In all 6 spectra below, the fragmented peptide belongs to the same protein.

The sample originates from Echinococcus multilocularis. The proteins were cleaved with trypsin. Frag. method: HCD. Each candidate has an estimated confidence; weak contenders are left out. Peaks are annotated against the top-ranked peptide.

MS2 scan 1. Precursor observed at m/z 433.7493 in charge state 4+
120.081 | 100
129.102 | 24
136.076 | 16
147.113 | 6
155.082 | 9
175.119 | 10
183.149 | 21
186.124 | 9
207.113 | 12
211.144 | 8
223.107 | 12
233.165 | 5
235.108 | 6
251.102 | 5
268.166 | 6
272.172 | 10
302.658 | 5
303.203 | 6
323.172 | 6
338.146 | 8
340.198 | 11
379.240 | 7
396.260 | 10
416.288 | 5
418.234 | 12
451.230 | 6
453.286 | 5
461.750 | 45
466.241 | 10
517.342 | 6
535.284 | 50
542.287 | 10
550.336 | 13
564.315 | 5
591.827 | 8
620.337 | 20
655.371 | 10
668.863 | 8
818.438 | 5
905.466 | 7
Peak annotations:
y1 +R 175.119
y2 +P 272.172
y6++ 418.234
y7++ +S 461.750
y8++ +F 535.284
y9++ +L 591.827
y10++ +G 620.337
y11++ +P 668.863
b2 +GK 186.124
b4 +PI 396.260
b6 +PG 550.336
y4-NH3 542.287
y5-NH3 655.371
y6-NH3 818.438
y7-NH3 905.466
internal PG 155.082
internal PI-CO 183.149
internal FS-CO 207.113
internal PI 211.144
internal SY-CO 223.107
internal FS 235.108
internal SY 251.102
internal IPG 268.166
F immonium 120.081
Y immonium 136.076
Suggested sequence: GKPIPGLFSYLMRPR
Estimated confidence: near certain, 99%
Further peaks fit a co-eluting peptide: EHALLAFTLGVK (3+, m/z 433.59): y1 147.113, y3 303.203, b3 338.146, y4 416.288, b4 451.230, b5 564.315

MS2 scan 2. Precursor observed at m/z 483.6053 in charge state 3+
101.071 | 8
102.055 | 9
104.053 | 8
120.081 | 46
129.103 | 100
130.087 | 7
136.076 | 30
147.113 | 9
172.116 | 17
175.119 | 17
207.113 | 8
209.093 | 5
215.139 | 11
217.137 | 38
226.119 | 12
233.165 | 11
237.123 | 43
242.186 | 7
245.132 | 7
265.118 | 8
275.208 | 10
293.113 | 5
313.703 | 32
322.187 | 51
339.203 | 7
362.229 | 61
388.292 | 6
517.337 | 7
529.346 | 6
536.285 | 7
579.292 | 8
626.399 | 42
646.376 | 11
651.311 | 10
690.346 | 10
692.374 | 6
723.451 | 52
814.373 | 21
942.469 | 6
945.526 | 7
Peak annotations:
y1 +K 147.113
y2 +K 275.208
y3 +I 388.292
y4 +E 517.337
y5 +E 646.376
y8 +ADL 945.526
b6 690.346
y1-H2O 129.103
y1-NH3 130.087
b2-H2O 226.119
b3-H2O 339.203
b10-NH3++ 579.292
E immonium 102.055
F immonium 120.081
Suggested sequence: DKLFADLEEIKK
Estimated confidence: near certain, 99%
Further peaks fit a co-eluting peptide: TYELKYDVDFR (3+, m/z 483.57): y1 175.119, b2 265.118, y2 322.187, y4 536.285, y5 651.311, y6 814.373, y7 942.469

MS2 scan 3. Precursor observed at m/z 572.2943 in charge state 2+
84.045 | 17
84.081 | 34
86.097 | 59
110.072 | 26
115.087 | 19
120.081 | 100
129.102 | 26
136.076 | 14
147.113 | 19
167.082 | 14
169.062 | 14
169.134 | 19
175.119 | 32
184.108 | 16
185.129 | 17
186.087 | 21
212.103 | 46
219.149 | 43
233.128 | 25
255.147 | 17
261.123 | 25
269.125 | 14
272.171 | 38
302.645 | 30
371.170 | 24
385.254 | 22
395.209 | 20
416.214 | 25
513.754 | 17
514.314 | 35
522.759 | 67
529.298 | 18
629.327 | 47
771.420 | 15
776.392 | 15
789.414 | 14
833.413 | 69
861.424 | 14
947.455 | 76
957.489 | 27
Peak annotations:
y1 +R 175.119
y2 +P 272.171
y3 +L 385.254
y5 +DE 629.327
y6 +F 776.392
y7 +G 833.413
y8 +N 947.455
y9++ +P 522.759
y2-NH3 255.147
y9-H2O++ 513.754
a2 169.134
internal PN-CO 184.108
internal PN 212.103
internal PNG 269.125
E-H2O immonium 84.045
L/I immonium 86.097
F immonium 120.081
Suggested sequence: VPNGFDELPR
Estimated confidence: near certain, 99%

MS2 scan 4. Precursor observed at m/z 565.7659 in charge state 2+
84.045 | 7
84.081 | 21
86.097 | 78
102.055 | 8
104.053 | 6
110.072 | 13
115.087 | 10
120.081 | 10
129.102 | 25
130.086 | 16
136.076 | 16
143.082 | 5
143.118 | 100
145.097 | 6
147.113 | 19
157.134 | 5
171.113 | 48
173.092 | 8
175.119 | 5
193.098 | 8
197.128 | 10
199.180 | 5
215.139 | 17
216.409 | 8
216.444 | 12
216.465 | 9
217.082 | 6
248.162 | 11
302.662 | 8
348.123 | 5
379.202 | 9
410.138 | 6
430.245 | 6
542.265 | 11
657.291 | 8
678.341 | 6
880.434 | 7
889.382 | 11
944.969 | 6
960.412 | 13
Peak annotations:
y1 +K 147.113
y2 +T 248.162
y3 +M 379.202
y4 +Y 542.265
y5 +D 657.291
y7 +TM 889.382
y8 +A 960.412
b2 +AV 171.113
y1-H2O 129.102
y1-NH3 130.086
a2 143.118
internal AT-CO 145.097
internal AT 173.092
internal TMD 348.123
internal MDY 410.138
K-NH3 immonium 84.081
M immonium 104.053
Y immonium 136.076
Suggested sequence: AVATMDYMTK
Estimated confidence: near certain, 99%

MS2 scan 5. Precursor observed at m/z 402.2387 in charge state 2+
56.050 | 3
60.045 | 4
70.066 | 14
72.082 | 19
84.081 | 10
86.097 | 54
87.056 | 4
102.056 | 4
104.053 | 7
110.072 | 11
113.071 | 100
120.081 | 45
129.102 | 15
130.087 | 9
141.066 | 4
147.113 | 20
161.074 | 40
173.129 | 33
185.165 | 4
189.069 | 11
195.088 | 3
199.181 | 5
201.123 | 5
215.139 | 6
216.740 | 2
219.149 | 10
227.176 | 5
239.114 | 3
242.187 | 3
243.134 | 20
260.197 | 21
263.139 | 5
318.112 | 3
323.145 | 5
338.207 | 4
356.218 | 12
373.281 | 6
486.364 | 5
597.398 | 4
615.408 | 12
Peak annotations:
y1 +K 147.113
y2 +L 260.197
y3 +L 373.281
y4 +L 486.364
y5 +E 615.408
b2 +GM 189.069
b3 +E 318.112
y1-H2O 129.102
y1-NH3 130.087
y2-H2O 242.187
y5-H2O 597.398
a2 161.074
internal ELL-H2O 338.207
internal ELL 356.218
K-NH3 immonium 84.081
L/I immonium 86.097
E immonium 102.056
M immonium 104.053
Suggested sequence: GMELLLK
Estimated confidence: near certain, 99%

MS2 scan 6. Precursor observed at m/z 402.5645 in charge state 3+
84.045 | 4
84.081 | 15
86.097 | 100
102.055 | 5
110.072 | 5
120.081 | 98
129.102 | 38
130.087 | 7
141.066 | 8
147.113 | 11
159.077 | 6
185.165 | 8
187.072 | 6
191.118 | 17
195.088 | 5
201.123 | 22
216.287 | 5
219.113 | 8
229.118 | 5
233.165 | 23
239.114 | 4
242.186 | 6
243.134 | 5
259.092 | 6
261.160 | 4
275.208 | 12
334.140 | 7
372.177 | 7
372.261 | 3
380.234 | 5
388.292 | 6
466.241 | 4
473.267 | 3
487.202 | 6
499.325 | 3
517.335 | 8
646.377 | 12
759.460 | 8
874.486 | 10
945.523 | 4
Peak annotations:
y1 +K 147.113
y2 +K 275.208
y3 +I 388.292
y4 +E 517.335
y5 +E 646.377
y6 +L 759.460
y6++ 380.234
y7 +D 874.486
y8 +A 945.523
y8++ 473.267
b2 +LF 261.160
y1-H2O 129.102
y1-NH3 130.087
y4-H2O 499.325
a2 233.165
internal AD-CO 159.077
internal AD 187.072
internal FA-CO 191.118
internal DL-CO 201.123
internal FA 219.113
internal DL 229.118
internal IK 242.186
internal LE 243.134
internal EE 259.092
internal FAD 334.140
internal LEE 372.177
internal DLEE 487.202
E-H2O immonium 84.045
K-NH3 immonium 84.081
L/I immonium 86.097
E immonium 102.055
F immonium 120.081
Suggested sequence: LFADLEEIKK
Estimated confidence: near certain, 99%

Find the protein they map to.
1 acyl sn glycerol 3 phosphate acyltransferase (EmuJ_000439000, A0A068Y4E7).

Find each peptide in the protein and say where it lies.
AVATMDYMTK (144-153), GMELLLK (202-208), GKPIPGLFSYLMRPR (235-249), DKLFADLEEIKK (282-293), LFADLEEIKK (284-293), VPNGFDELPR (317-326).

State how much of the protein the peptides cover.
The covered part amounts to 54 of 424 residues (13%).